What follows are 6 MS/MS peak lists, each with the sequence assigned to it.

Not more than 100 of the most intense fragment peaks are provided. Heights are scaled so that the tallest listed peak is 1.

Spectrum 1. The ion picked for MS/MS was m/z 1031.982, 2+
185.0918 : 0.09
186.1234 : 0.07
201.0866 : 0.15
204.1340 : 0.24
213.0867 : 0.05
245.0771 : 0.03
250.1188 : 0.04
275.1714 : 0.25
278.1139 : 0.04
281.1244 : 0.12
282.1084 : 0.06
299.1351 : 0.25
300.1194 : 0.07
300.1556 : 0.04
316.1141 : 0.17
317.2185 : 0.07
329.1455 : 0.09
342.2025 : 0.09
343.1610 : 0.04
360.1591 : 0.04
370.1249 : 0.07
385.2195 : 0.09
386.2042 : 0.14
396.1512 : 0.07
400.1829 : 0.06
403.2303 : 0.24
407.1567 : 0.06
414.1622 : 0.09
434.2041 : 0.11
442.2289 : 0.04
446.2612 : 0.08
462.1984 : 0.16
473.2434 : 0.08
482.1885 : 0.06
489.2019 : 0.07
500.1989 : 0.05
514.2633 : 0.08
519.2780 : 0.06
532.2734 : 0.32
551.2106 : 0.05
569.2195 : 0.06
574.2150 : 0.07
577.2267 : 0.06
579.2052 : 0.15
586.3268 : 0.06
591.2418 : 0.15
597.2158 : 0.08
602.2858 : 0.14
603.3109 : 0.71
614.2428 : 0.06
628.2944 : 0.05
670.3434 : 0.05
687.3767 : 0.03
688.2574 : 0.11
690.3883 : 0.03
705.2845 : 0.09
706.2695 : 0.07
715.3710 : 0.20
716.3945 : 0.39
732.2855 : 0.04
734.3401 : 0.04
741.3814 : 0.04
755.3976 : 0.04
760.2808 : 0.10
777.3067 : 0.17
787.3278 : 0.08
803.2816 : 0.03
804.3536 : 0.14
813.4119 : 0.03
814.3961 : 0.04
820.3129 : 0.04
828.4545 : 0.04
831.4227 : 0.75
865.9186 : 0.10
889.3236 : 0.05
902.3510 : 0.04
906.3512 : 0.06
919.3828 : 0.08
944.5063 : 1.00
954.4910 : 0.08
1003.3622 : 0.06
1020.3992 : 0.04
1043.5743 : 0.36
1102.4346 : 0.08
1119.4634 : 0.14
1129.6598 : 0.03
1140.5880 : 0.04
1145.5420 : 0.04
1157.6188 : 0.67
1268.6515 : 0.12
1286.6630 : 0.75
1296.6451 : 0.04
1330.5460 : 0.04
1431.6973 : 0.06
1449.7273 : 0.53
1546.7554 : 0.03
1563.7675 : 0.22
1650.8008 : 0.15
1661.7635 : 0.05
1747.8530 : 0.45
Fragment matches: 204.13 y2; 275.17 y3; 403.23 y4; 532.27 y5; 603.31 y6; 716.39 y7; 831.42 y8; 944.51 y9; 1043.57 y10; 1157.62 y11; 1286.66 y12; 1449.73 y13; 1563.77 y14; 1650.80 y15; 1747.85 y16; 201.09 b2; 316.11 b3; 500.20 b5; 614.24 b6; 777.31 b7; 906.35 b8; 1020.40 b9; 1119.46 b10; 186.12 y2-18; 385.22 y4-18; 386.20 y4-17; 514.26 y5-18; 813.41 y8-18; 814.40 y8-17; 1140.59 y11-17; 1268.65 y12-18; 865.92 y16-17^2; 482.19 b5-18; 597.22 b6-17; 760.28 b7-17; 889.32 b8-17; 1003.36 b9-17; 1102.43 b10-17; 1330.55 b12-17; 185.09 int(PS); 213.09 int(DP); 245.08 int(ED); 250.12 int(NY-28); 278.11 int(NY); 281.12 int(PSN-18); 282.11 int(DPS-18); 299.14 int(PSN); 300.12 int(DPS); 300.16 int(DIA); 329.15 int(AEQ); 342.20 int(IDI); 343.16 int(ENV); 400.18 int(AEQA); 407.16 int(NYE); 414.16 int(DPSN); 442.23 int(NVID); 462.20 int(PSNY); 591.24 int(PSNYE); 705.28 int(PSNYEN)
Best candidate: AEDPSNYENVIDIAEQAGK
Confidence: very strong
Close rivals: none
Matched intensity: 80%; From protein: Clathrin heavy chain (CHC1, P22137)

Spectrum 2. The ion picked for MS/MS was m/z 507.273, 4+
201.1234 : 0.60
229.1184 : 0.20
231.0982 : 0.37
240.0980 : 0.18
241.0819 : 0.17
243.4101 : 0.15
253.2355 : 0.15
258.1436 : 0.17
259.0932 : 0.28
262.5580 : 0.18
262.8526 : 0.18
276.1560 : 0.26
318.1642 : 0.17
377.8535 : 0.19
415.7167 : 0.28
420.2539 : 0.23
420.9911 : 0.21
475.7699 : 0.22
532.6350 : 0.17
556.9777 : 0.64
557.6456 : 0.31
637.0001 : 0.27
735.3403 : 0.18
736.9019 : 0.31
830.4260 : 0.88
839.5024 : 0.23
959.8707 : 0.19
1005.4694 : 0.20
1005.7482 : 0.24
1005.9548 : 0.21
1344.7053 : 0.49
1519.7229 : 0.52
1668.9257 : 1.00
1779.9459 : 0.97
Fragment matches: 276.16 y2; 830.43 y7; 415.72 y7^2; 1344.71 y11; 736.90 y12^2; 1668.93 y14; 556.98 y14^3; 229.12 b2; 258.14 y2-18; 1779.95 y15-18; 201.12 a2; 231.10 int(TE); 241.08 int(EE-18); 259.09 int(EE)
Best candidate: VEEPVKKEEKPVQTEEK
Confidence: strong
Close rivals: none
Matched intensity: 60%; From protein: Eukaryotic peptide chain release factor GTP-binding subunit (SUP35, P05453)

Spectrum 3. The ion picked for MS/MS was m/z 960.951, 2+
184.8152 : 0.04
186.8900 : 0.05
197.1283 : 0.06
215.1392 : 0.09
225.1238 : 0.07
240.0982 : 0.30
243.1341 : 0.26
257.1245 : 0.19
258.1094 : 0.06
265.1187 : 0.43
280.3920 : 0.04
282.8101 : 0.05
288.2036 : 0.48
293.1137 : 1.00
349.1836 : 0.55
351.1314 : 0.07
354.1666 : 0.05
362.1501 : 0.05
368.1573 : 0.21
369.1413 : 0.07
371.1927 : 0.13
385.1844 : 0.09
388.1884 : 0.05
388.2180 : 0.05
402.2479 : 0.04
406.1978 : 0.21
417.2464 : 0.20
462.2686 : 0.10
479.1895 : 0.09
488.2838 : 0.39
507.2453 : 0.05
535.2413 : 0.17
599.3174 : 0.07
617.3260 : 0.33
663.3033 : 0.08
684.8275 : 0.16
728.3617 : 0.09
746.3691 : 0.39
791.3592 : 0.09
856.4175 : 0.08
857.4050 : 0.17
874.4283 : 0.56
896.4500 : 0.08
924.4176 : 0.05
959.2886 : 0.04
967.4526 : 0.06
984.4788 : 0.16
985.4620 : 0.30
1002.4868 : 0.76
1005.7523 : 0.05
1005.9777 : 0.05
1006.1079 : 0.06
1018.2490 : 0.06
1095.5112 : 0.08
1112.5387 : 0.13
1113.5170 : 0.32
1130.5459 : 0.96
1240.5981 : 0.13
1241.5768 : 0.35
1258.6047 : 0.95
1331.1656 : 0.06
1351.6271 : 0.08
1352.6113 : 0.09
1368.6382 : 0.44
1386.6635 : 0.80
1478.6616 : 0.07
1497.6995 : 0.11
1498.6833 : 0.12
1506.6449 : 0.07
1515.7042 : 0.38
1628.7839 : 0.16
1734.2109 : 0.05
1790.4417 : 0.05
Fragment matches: 288.20 y2; 417.25 y3; 488.28 y4; 617.33 y5; 746.37 y6; 874.43 y7; 1002.49 y8; 1130.55 y9; 1258.60 y10; 1386.66 y11; 1515.70 y12; 1628.78 y13; 293.11 b2; 406.20 b3; 535.24 b4; 663.30 b5; 791.36 b6; 599.32 y5-18; 728.36 y6-18; 856.42 y7-18; 857.41 y7-17; 984.48 y8-18; 985.46 y8-17; 1112.54 y9-18; 1113.52 y9-17; 1240.60 y10-18; 1241.58 y10-17; 684.83 y11-18^2; 1497.70 y12-18; 1498.68 y12-17; 388.19 b3-18; 265.12 a2; 507.25 a4; 215.14 int(EL-28); 225.12 int(EL-18); 240.10 int(EQ-18); 243.13 int(EL); 257.12 int(QQ); 258.11 int(EQ); 371.19 int(LEQ); 385.18 int(QQQ)
Best candidate: YELEQQQQQEEAELR
Confidence: very strong
Close rivals: none
Matched intensity: 80%; From protein: Exocyst complex component SEC3 (SEC3, P33332)

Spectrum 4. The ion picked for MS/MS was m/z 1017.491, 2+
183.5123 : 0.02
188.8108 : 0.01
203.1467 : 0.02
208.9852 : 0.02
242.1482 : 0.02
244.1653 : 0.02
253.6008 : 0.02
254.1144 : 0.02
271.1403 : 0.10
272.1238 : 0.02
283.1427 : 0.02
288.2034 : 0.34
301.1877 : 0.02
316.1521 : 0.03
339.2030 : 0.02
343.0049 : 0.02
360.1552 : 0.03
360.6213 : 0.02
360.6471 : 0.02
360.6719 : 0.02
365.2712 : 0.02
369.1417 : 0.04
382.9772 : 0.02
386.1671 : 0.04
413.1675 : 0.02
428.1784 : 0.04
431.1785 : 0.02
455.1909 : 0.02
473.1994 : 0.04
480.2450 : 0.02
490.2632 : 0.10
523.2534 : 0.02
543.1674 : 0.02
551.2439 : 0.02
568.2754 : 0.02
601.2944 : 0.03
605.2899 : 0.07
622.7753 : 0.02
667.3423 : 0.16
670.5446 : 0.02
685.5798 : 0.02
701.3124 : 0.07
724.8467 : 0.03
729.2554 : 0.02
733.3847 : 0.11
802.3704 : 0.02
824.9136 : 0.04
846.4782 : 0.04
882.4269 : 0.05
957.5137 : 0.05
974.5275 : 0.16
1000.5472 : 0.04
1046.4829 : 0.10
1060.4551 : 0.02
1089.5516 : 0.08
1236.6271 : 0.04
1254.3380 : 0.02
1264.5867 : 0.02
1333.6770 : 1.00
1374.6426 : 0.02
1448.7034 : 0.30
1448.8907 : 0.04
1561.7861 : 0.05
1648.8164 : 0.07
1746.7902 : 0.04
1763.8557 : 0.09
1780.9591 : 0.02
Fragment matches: 288.20 y2; 490.26 y4; 605.29 y5; 733.38 y6; 974.53 y8; 1089.55 y9; 1236.63 y10; 1333.68 y11; 667.34 y11^2; 1448.70 y12; 1561.79 y13; 1648.82 y14; 824.91 y14^2; 1763.86 y15; 882.43 y15^2; 271.14 b3; 386.17 b4; 473.20 b5; 701.31 b7; 1060.46 b10; 1746.79 b16; 254.11 b3-17; 369.14 b4-17; 455.19 b5-18; 568.28 b6-18; 242.15 int(QI); 272.12 int(GVD); 316.15 int(DSL); 360.16 int(DPF); 431.18 int(DSLD); 601.29 int(PFDQI)
Best candidate: NGVDSLDPFDQIKDSDIR
Confidence: very strong
Close rivals: none
Matched intensity: 78%; From protein: Vacuolar protein sorting-associated protein 1 (VPS1, P21576)

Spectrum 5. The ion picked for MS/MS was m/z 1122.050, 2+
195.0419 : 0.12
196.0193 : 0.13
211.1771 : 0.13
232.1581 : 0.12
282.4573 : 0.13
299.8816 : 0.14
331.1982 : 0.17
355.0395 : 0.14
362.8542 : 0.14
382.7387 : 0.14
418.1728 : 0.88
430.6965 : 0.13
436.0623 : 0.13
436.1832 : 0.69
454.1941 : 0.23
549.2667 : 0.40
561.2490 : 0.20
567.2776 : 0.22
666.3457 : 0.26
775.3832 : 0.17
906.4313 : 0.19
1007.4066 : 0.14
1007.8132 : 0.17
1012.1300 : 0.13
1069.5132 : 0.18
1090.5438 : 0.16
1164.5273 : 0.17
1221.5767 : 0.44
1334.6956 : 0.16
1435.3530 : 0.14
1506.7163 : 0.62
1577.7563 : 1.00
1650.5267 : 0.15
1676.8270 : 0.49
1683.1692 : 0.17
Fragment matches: 331.20 y3; 561.25 y5; 775.38 y7; 906.43 y8; 1090.54 y10; 1221.58 y11; 1506.72 y14; 1577.76 y15; 1676.83 y16; 454.19 b5; 567.28 b6; 666.35 b7; 436.18 b5-18; 549.27 b6-18
Best candidate: (pyro)-QPGSTIVAGDIMAIMTLDDPSK
Confidence: very strong
Close rivals: none
Matched intensity: 58%; From protein: Acetyl-CoA carboxylase (ACC1, Q00955)

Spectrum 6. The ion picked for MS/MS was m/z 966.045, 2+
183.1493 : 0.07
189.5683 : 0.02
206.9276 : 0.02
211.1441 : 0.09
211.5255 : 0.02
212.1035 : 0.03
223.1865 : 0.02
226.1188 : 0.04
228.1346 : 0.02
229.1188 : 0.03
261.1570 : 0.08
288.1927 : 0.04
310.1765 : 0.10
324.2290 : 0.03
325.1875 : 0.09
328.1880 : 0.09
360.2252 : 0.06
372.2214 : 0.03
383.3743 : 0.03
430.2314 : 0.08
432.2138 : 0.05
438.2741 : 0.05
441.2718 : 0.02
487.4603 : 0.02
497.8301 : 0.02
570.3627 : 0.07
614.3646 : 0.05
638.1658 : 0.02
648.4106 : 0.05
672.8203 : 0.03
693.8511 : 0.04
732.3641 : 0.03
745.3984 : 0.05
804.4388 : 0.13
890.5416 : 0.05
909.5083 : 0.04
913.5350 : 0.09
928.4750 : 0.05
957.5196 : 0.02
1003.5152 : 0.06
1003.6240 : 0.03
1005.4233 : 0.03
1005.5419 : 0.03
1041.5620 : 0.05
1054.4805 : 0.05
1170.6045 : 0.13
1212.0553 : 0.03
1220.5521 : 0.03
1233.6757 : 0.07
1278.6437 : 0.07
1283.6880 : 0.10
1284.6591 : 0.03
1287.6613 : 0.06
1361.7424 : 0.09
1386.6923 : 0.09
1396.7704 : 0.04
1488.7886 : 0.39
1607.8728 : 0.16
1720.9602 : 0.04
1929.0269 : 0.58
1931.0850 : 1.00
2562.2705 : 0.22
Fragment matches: 261.16 y2; 360.23 y3; 570.36 y5; 928.48 y8; 1041.56 y9; 1170.60 y10; 1283.69 y11; 1396.77 y12; 1607.87 y14; 804.44 y14^2; 1720.96 y15; 909.51 y16^2; 211.14 b2; 324.23 b3; 648.41 b6; 890.54 b8; 1003.62 b9; 1233.68 b11; 1361.74 b12; 183.15 a2; 1931.09 p; 325.19 int(LPN); 438.27 int(LPNI)
Best candidate: IPLPNIIEIDDQPIVNK
Confidence: very strong
Close rivals: none
Matched intensity: 49%; From protein: Sterol 3-beta-glucosyltransferase (ATG26, Q06321)

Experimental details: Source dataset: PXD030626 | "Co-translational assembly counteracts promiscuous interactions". Sample organism: Saccharomyces cerevisiae. Digested with trypsin. Source instrument: Orbitrap Fusion Lumos. The software merged each recognised isotope cluster into one peak at charge 1.